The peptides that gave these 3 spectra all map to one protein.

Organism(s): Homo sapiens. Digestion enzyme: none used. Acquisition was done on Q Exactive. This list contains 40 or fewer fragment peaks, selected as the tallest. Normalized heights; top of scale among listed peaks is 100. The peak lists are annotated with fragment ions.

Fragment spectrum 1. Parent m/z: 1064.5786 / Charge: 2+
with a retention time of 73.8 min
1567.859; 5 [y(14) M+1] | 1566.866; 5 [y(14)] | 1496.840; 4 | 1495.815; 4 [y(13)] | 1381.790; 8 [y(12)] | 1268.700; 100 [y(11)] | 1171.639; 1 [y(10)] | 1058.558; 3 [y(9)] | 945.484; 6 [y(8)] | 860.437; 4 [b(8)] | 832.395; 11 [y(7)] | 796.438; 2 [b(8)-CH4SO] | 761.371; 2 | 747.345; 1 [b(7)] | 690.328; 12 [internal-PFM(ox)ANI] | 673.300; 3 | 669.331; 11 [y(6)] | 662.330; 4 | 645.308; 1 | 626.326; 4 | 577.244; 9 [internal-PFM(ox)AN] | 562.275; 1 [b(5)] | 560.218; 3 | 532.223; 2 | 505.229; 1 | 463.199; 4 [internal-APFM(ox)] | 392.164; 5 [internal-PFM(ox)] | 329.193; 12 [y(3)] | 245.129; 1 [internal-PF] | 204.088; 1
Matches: {"VAPFM(ox)ANIPLLLYPQDGPR": 0.90}

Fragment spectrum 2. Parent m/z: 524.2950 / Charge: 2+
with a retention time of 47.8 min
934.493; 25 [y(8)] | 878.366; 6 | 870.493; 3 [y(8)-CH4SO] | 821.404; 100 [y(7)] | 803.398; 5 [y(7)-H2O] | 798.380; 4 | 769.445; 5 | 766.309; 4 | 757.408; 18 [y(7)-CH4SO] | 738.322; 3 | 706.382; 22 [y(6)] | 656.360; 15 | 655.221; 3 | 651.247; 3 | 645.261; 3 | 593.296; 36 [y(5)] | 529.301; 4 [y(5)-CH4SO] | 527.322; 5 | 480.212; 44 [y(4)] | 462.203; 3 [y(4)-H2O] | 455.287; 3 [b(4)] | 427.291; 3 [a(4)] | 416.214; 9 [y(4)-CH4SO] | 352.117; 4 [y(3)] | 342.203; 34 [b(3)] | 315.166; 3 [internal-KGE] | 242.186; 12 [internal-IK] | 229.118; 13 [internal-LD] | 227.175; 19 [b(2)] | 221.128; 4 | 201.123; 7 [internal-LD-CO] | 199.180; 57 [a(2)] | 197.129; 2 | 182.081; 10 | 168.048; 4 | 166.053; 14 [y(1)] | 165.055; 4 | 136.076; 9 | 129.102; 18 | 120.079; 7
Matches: {"ILDIIKGEM(ox)": 0.99}

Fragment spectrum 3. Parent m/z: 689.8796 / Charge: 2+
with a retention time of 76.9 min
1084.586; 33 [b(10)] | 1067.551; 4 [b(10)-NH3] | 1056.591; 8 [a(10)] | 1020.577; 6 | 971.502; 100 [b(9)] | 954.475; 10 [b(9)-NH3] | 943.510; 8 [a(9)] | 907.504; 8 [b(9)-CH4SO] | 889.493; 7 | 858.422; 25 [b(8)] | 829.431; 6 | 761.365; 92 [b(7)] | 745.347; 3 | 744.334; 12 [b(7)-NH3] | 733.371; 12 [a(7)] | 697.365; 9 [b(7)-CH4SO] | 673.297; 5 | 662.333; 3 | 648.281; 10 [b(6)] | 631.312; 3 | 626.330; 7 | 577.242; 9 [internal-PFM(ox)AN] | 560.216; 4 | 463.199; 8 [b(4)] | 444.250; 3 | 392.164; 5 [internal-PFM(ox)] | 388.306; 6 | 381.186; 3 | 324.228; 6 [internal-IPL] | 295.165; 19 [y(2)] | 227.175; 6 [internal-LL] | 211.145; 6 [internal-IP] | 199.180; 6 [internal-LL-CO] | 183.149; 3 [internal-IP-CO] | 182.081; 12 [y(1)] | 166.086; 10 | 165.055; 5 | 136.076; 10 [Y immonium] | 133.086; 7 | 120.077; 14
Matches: {"APFM(ox)ANIPLLLY": 0.99}

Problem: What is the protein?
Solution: Prosaposin (PSAP, P07602).

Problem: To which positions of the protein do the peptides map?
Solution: ILDIIKGEM (117-125), VAPFMANIPLLLYPQDGPR (168-186), APFMANIPLLLY (169-180).

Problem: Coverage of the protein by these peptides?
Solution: 28 of 524 residues covered (5%).